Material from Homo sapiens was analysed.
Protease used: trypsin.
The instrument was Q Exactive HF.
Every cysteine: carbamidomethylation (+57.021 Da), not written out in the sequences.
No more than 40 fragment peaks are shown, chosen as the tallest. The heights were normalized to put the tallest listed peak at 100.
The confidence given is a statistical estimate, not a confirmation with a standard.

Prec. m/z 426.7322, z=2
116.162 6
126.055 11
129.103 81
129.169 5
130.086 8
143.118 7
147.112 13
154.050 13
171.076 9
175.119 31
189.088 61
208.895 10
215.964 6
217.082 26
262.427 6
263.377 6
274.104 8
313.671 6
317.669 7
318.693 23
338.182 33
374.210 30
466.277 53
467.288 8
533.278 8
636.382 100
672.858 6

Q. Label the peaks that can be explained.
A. 636.38 (y5); 189.09 (a2); 466.28 (y3); 338.18 (y2); 175.12 (y1); 374.21 (y6-H2O^2); 217.08 (b2); 318.69 (y5^2); 274.10 (b3)

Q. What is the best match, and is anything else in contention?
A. {"SEGIKYR": "confident"}

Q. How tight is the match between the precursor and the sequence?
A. The mass error is -0.3 ppm, as the calculated m/z is 426.7323.